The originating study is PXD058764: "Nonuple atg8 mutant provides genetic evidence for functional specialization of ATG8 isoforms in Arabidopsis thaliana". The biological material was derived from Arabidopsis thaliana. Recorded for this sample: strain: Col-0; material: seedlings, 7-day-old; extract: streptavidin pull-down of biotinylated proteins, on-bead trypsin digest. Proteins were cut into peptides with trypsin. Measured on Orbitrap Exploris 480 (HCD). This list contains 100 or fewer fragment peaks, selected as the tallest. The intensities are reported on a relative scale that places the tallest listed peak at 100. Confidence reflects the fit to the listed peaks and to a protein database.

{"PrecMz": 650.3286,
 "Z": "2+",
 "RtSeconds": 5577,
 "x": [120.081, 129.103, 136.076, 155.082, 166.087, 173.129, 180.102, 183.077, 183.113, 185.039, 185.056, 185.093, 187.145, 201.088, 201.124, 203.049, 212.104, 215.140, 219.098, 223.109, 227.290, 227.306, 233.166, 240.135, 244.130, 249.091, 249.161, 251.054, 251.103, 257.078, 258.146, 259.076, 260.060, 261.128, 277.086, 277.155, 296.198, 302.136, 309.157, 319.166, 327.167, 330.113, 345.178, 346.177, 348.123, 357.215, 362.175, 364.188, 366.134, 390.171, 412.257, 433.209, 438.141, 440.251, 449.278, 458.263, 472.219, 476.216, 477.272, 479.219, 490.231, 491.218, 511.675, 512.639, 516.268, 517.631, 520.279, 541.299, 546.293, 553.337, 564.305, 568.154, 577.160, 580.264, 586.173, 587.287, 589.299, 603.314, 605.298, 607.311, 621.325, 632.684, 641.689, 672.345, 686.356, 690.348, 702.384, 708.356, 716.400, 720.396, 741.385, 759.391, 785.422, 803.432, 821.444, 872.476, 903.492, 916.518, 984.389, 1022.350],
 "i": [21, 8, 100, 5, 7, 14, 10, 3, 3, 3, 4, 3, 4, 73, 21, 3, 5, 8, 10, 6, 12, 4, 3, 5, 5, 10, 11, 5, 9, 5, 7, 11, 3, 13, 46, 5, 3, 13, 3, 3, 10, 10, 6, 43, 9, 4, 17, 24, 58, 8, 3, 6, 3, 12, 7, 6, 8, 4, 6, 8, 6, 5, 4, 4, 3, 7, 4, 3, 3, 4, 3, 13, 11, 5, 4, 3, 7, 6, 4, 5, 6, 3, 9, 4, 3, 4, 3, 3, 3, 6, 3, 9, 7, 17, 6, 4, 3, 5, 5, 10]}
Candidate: LSYLSGVTIM(+15.99)EA (99%)
Calculated monoisotopic mass: 1298.6428 Da; Error: -0.1 ppm; Intensity explained: 68%; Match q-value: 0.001; Peptide ends: one end was not made by the enzyme
Assignments: 219.10 = y2 +EA, 366.13 = y3 +M(+15.99), 479.22 = y4 +I, 580.26 = y5 +T, 201.12 = b2 +LS, 364.19 = b3 +Y, 477.27 = b4 +L, 564.31 = b5 +S, 621.33 = b6 +G, 720.40 = b7 +V, 821.44 = b8 +T, 201.09 = y2-H2O, 302.14 = y3-CH4SO, 348.12 = y3-H2O, 516.27 = y5-CH4SO, 759.39 = y8-CH4SO, 872.48 = y9-CH4SO, 183.11 = b2-H2O, 346.18 = b3-H2O, 546.29 = b5-H2O, 603.31 = b6-H2O, 702.38 = b7-H2O, 803.43 = b8-H2O, 916.52 = b9-H2O, 173.13 = a2, 449.28 = a4, 187.15 = int. TI-CO, 215.14 = int. TI, 223.11 = int. SY-CO, 240.14 = int. LSG-H2O, 244.13 = int. SGV, 249.09 = int. M(+15.99)E-CO, 249.16 = int. YL-CO, 251.10 = int. SY, 258.15 = int. LSG, 259.08 = int. M(+15.99)E-H2O, 261.13 = int. IM(+15.99), 277.09 = int. M(+15.99)E, 277.16 = int. YL, 345.18 = int. SGVT, 357.22 = int. LSGV, 362.18 = int. TIM(+15.99), 390.17 = int. IM(+15.99)E, 491.22 = int. TIM(+15.99)E, 136.08 = imm(Y)